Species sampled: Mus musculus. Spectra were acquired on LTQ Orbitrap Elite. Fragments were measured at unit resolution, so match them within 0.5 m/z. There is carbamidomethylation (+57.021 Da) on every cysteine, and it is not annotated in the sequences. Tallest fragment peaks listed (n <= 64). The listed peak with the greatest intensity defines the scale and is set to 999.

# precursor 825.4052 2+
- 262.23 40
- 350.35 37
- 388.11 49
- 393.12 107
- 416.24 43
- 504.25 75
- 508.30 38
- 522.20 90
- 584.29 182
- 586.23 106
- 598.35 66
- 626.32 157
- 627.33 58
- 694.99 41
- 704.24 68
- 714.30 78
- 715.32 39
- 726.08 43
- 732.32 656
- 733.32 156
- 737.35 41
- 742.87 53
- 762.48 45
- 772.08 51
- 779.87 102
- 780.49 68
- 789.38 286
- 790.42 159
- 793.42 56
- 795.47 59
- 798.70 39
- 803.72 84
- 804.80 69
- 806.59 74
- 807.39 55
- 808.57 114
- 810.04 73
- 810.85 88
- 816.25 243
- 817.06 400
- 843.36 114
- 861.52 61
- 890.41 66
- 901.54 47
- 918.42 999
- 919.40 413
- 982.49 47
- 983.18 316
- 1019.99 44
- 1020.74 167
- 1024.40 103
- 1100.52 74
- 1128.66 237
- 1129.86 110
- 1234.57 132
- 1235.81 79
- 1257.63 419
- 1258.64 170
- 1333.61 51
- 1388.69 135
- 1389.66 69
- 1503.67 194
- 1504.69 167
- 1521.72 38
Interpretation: CRVPIYEPLEMDK (prob. 99%)
Mods: only the fixed ones; Calculated mass: 1648.7953 Da; Intensity explained: 66%; Backbone bonds with an ion: 9 of 12; Measured neutral mass: 1648.796 Da
Peaks accounted for: 918.42 [b7+], 732.32 [y6+], 1257.63 [b10+], 919.40 [b7+ M+1], 789.38 [b6+], 816.25 [precursor-H2O++], 1128.66 [b9+], 1503.67 [b12+], 1258.64 [b10+ M+1], 1504.69 [b12+ M+1], 790.42 [b6+ M+1], 626.32 [b5+], 733.32 [y6+ M+1], 1388.69 [b11+], 1234.57 [y10+], 843.36 [y7-H2O+], 393.12 [y3+], 1024.40 [y8+], 522.20 [y4+], 714.30 [y6-H2O+], 1100.52 [a9+], 1389.66 [b11+ M+1], 598.35 [a5+], 890.41 [a7+], 861.52 [y7+], 627.33 [b5+ M+1], 1333.61 [y11+], 388.11 [a3+], 901.54 [b7-NH3+], 416.24 [b3+], 262.23 [y2+]